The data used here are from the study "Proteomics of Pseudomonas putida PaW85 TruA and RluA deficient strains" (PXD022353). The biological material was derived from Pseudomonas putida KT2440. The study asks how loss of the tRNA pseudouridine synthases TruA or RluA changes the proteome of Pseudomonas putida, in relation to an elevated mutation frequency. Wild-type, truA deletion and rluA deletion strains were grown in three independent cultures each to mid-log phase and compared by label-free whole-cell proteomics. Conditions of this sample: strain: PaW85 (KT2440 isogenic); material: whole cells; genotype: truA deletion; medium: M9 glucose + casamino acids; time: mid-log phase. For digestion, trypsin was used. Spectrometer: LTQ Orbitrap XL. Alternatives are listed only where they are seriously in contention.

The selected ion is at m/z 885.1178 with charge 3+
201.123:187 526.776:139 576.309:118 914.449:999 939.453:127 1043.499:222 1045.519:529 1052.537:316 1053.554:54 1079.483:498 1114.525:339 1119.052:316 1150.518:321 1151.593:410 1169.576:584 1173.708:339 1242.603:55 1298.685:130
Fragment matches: 914.449 -> y_8 | 1043.499 -> y_9 +E | 1114.525 -> y_10 +A | 1242.603 -> y_11 +Q | 1053.554 -> y_18^2 | 939.453 -> b_8 | 1052.537 -> b_9 +L | 526.776 -> b_9^2 | 1151.593 -> b_10 +V | 576.309 -> b_10^2 | 1298.685 -> b_11 +F
Interpretation: VHPDVVYELVFLQAEPAQEGAWR (prob. 90%)
Formula: C123H181N31O35 | Calculated mass: 2652.3336 Da | Share of listed intensity explained: 51% | Backbone bonds with an ion: 9 of 22 | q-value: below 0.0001 | Organism: Pseudomonas putida | Observed mass: 2652.332 Da